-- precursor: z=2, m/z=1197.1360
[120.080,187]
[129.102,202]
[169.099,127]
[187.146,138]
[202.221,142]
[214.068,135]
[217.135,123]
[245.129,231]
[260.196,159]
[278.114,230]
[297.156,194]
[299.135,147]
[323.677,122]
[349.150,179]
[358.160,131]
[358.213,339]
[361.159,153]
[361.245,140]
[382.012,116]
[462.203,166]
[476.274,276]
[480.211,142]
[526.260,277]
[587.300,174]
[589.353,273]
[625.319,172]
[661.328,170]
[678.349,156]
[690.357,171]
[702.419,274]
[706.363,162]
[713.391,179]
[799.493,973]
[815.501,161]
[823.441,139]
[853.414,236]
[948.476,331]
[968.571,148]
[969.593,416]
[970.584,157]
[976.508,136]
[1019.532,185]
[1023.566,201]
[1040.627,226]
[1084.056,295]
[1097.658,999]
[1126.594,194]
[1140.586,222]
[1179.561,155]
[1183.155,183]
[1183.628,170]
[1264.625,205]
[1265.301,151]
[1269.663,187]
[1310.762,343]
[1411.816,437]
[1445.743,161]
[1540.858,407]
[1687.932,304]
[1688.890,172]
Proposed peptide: YNAPFLFETNVGAGLPIIDTLK [high]
Modified residues: none | Elemental formula: C113H173N25O32 | Precursor error: -4.3 ppm | Intensity explained: 52% | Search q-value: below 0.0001 | Protein: Aspartate kinase (Celly_2410, F0RHG1) | Protein's organism: Cellulophaga lytica | Precursor neutral mass: 2392.257 Da
Peak labels:
[120.080,187] "immonium F"
[129.102,202] "y1-H2O"
[169.099,127] "internal AP"
[187.146,138] "unassigned"
[202.221,142] "unassigned"
[214.068,135] "unassigned"
[217.135,123] "internal PF-CO"
[245.129,231] "internal PF"
[260.196,159] "y2"
[278.114,230] "b2"
[297.156,194] "unassigned"
[299.135,147] "unassigned"
[323.677,122] "unassigned"
[349.150,179] "b3"
[358.160,131] "unassigned"
[358.213,339] "internal PFL"
[361.159,153] "unassigned"
[361.245,140] "y3"
[382.012,116] "unassigned"
[462.203,166] "unassigned"
[476.274,276] "y4"
[480.211,142] "unassigned"
[526.260,277] "unassigned"
[587.300,174] "unassigned"
[589.353,273] "y5"
[625.319,172] "unassigned"
[661.328,170] "unassigned"
[678.349,156] "unassigned"
[690.357,171] "unassigned"
[702.419,274] "unassigned"
[706.363,162] "b6"
[713.391,179] "unassigned"
[799.493,973] "y7"
[815.501,161] "unassigned"
[823.441,139] "unassigned"
[853.414,236] "b7"
[948.476,331] "unassigned"
[968.571,148] "unassigned"
[969.593,416] "y9"
[970.584,157] "unassigned"
[976.508,136] "unassigned"
[1019.532,185] "unassigned"
[1023.566,201] "unassigned"
[1040.627,226] "y10"
[1084.056,295] "unassigned"
[1097.658,999] "y11"
[1126.594,194] "unassigned"
[1140.586,222] "unassigned"
[1179.561,155] "b10-H2O"
[1183.155,183] "unassigned"
[1183.628,170] "unassigned"
[1264.625,205] "unassigned"
[1265.301,151] "unassigned"
[1269.663,187] "unassigned"
[1310.762,343] "y13"
[1411.816,437] "y14"
[1445.743,161] "unassigned"
[1540.858,407] "y15"
[1687.932,304] "y16"
[1688.890,172] "unassigned"

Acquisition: The study covers Cellulophaga lytica and Pseudosulfitobacter pseudonitzschiae. Sample conditions: material: cells from agar colonies; medium: RMAR agar (1.2% agar). Protease: trypsin. Acquisition details: instrument Orbitrap Exploris 480, fragmentation HCD.